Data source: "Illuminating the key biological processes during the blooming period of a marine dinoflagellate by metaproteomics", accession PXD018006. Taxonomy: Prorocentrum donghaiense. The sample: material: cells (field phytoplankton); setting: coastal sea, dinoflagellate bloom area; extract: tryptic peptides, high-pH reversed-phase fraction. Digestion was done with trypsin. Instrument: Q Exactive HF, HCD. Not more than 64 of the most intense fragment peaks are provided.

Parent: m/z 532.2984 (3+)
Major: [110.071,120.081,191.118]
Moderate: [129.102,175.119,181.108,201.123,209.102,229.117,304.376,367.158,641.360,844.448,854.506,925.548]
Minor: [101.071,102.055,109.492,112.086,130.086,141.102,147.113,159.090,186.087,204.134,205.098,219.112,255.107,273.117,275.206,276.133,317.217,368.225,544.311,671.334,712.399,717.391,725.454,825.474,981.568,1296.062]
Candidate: VEGQSIGVIAPGPDKK [secure, 99%]
Modified residues: none | Elemental formula: C70H119N19O23 | Error: +0.5 ppm | Bonds covered: 9 of 15 | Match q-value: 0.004 | Neutral mass: 1593.873 Da | Termini: one end was not made by the enzyme
Assignments: y1+ = 147.113, y2+ = 275.206, y5+ = 544.311, y6+ = 641.360, y7+ = 712.399, y8+ = 825.474, y10+ = 981.568, b2+ = 229.117, b7+ = 671.334, y1-H2O+ = 129.102, y1-NH3+ = 130.086, a2+ = 201.123, internal GQS-H2O = 255.107, internal GQS = 273.117, internal PGPD = 367.158, imm(Q) = 101.071, imm(E) = 102.055